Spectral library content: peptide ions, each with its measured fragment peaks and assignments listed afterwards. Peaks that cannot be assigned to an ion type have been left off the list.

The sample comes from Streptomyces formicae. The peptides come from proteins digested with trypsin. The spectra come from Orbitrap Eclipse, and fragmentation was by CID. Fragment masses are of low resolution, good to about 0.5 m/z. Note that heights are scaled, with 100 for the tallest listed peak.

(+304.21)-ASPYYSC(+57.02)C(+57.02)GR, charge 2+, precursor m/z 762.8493
348.2 11.3 [a1+]
375.2 4.8 [y3-NH3+]
376.2 46.8 [b1+]
392.2 4.6 [y3+]
435.3 4.5 [a2+]
463.3 39.7 [b2+]
552.2 3.8 [y4+]
622.3 6.7 [y5-NH3+]
695.3 8.5 [a4+]
723.4 36.8 [b4+]
753.9 70.3 [precursor-H2O++]
802.3 12.5 [y6+]
858.5 8.1 [a5+]
886.5 28.8 [b5+]
955.6 3.8 [b6-H2O+]
965.4 4.4 [y7+]
973.5 12.6 [b6+]
974.3 4.2 [b6+ iso1]
1045.4 3.8 [y8-NH3+]
1062.4 100.0 [y8+]
1063.4 18.6 [y8+ iso1]
1105.5 3.9 [a7+]
1132.4 4.4 [y9-NH3+]
1133.5 13.5 [b7+]
1134.6 4.5 [b7+ iso1]
1149.5 91.7 [y9+]
1150.4 11.4 [y9+ iso1]
1293.6 11.2 [b8+]
1350.6 13.4 [b9+]
1351.5 7.1 [b9+ iso1]
P(correct): 0.99

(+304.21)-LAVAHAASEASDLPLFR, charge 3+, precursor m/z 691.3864
398.7 86.2 [b5++]
434.3 98.4 [b6++]
469.7 73.4 [b7++]
489.3 10.3 [b2+]
504.3 26.2 [b8-H2O++]
513.3 39.9 [b8++]
532.3 71.3 [y4+]
533.4 23.4 [y4+ iso1]
568.8 36.5 [b9-H2O++]
577.8 55.6 [b9++]
588.4 22.4 [b3+]
613.8 100.0 [b10++]
645.4 71.9 [y5+]
657.0 27.5 [b11++]
659.4 75.2 [b4+]
660.4 38.6 [b4+ iso1]
705.4 18.4 [b12-H2O++]
714.9 79.8 [b12++]
760.4 25.2 [y6+]
770.8 31.4 [b13++]
796.5 10.9 [b5+]
847.5 62.0 [y7+]
918.5 48.6 [y8+]
1047.5 25.7 [y9+]
1048.6 21.2 [y9+ iso1]
1134.5 47.4 [y10+]
1205.6 37.9 [y11+]
1276.6 16.4 [y12+]
P(correct): 0.99